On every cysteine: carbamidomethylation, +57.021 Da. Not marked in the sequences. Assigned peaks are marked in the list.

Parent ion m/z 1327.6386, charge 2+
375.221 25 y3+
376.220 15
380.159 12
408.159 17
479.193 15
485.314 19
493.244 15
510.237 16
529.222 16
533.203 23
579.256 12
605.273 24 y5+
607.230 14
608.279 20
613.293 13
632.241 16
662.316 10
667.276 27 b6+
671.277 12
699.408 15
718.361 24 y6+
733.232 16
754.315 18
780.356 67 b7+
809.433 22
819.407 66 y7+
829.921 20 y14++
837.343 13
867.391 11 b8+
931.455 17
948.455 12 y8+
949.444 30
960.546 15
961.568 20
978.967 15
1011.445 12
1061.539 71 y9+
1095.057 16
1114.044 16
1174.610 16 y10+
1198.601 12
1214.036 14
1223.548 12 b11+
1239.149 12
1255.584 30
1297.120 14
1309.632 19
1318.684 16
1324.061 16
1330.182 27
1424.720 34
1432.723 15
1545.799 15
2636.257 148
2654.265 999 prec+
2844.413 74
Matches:
#1 ASTFMELSELNEQILETLDDEVK | 99%
Elemental formula: C114H184N26O44S; Precursor error: -2.0 ppm; Explained intensity: 60%; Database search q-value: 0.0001; Precursor neutral mass: 2653.263 Da; Order not shown by the fragments: A1-E6, L10-N11, E12-Q13, E21-K23

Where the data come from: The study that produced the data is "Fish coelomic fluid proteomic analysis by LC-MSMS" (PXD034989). Enzymatic digestion was performed using trypsin. Run on timsTOF Pro.